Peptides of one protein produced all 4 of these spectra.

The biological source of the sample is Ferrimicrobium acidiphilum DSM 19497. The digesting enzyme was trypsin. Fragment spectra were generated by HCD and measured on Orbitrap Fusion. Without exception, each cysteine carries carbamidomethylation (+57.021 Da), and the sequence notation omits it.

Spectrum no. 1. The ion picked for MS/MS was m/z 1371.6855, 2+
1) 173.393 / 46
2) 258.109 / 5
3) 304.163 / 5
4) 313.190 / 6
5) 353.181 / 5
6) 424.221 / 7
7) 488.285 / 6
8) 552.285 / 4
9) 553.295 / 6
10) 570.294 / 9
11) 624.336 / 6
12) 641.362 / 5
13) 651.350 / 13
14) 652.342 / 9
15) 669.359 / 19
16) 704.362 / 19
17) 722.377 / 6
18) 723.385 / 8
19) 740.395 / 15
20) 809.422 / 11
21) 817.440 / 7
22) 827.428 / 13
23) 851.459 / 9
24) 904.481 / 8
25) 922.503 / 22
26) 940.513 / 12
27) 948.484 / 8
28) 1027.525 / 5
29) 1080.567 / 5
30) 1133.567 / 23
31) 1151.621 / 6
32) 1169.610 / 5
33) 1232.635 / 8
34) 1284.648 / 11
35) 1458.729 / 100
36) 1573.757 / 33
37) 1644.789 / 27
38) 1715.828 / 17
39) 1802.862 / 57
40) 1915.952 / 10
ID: EQIAQVASISAADPEVGQMISEAIER - 99%
What each peak is: b2 = 258.109, y2 = 304.163, int. QIA = 313.190, b3-H2O = 353.181, b4-H2O = 424.221, y4 = 488.285, b5-H2O = 552.285, b5 = 570.294, a6 = 641.362, b6-H2O = 651.350, b6 = 669.359, y6 = 704.362, b7 = 740.395, b8-H2O = 809.422, y7 = 817.440, b8 = 827.428, b9-H2O = 922.503, b9 = 940.513, y8 = 948.484, b11-H2O = 1080.567, y10 = 1133.567, b12 = 1169.610, y11 = 1232.635, b13 = 1284.648, y13 = 1458.729, y14 = 1573.757, y15 = 1644.789, y16 = 1715.828, y17 = 1802.862, y18 = 1915.952

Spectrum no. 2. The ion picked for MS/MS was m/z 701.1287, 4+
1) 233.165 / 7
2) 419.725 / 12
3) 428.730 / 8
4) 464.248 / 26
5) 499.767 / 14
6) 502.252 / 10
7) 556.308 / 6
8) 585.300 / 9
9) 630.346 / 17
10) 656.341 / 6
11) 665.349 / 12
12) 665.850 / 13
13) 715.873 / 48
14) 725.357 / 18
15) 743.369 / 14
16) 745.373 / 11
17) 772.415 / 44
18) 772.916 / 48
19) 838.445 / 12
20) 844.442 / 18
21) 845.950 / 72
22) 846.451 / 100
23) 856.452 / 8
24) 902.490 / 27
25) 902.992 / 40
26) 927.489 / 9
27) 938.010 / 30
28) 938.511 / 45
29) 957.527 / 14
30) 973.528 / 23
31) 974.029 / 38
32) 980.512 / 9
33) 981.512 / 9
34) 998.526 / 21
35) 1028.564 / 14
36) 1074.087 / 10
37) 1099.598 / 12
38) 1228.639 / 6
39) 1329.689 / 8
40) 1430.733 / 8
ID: SALQNAASIAALFLTTEAAIVDKPEEK - 99%
What each peak is: y4 = 502.252, b6 = 585.300, y5 = 630.346, b7 = 656.341, y12++ = 665.349, y12++ M+1 = 665.850, y13++ = 715.873, b8-H2O = 725.357, b8 = 743.369, y6 = 745.373, y14++ = 772.415, y14++ M+1 = 772.916, b9-H2O = 838.445, y7 = 844.442, y15++ = 845.950, y15++ M+1 = 846.451, b9 = 856.452, y16++ = 902.490, y16++ M+1 = 902.992, b10 = 927.489, y17++ = 938.010, y17++ M+1 = 938.511, y8 = 957.527, y18++ = 973.528, y18++ M+1 = 974.029, b11-H2O = 980.512, b11-H2O M+1 = 981.512, b11 = 998.526, y9 = 1028.564, y10 = 1099.598, y11 = 1228.639, y12 = 1329.689, y13 = 1430.733

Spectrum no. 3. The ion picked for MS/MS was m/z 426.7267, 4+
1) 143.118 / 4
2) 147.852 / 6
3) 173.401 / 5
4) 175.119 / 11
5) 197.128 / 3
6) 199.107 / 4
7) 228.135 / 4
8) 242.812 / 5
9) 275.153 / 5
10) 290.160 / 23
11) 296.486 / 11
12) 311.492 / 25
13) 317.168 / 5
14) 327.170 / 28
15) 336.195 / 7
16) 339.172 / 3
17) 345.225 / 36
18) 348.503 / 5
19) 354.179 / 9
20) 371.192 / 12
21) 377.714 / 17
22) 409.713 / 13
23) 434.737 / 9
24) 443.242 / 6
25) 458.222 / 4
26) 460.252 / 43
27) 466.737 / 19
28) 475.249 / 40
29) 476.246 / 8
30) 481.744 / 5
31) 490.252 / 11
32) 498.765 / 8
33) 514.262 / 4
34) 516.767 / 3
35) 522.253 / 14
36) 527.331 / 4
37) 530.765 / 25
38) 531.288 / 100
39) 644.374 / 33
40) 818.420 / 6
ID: RKLESGM[Oxidation]NQLADAVR - 99%
What each peak is: y1 = 175.119, b8+++ = 311.492, b6++ = 336.195, y3 = 345.225, b9+++ = 354.179, int. LADA = 371.192, y7-H2O++ = 377.714, b7++ = 409.713, y8-H2O++ = 434.737, b8-NH3++ = 458.222, y4 = 460.252, b8++ = 466.737, y5-NH3 = 514.262, b9-NH3++ = 522.253, b4 = 527.331, b9++ = 530.765, y5 = 531.288, y6 = 644.374, b7 = 818.420

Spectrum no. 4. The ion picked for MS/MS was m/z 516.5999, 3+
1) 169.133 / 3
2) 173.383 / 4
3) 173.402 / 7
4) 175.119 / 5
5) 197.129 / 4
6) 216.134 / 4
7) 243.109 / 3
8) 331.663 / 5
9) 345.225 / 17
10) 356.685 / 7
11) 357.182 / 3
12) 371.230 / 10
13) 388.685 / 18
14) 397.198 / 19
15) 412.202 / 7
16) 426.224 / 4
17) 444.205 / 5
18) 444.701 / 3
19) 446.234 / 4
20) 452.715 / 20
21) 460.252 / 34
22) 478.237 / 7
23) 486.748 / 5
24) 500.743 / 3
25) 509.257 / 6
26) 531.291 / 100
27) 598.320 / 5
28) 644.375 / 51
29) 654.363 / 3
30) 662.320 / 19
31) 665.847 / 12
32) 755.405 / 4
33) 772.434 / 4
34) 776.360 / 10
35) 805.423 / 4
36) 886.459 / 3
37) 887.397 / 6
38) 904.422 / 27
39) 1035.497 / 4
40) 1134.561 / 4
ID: KLESGM[Oxidation]NQLADAVR - 99%
What each peak is: y1 = 175.119, int. NQ = 243.109, b6++ = 331.663, y3 = 345.225, b3 = 371.230, b7++ = 388.685, b8-NH3++ = 444.205, b8++ = 452.715, y4 = 460.252, b9-NH3++ = 500.743, b9++ = 509.257, y5 = 531.291, b6-CH4SO = 598.320, y6 = 644.375, b6 = 662.320, y7-NH3 = 755.405, y7 = 772.434, b7 = 776.360, b8-NH3 = 887.397, b8 = 904.422

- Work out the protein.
  Chaperonin GroEL (groL2, A0A0D8FWT3).

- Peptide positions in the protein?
  RKLESGMNQLADAVR (13-27), KLESGMNQLADAVR (14-27), EQIAQVASISAADPEVGQMISEAIER (141-166), SALQNAASIAALFLTTEAAIVDKPEEK (503-529).

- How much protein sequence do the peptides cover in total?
  13%, that is 68 of 541 residues.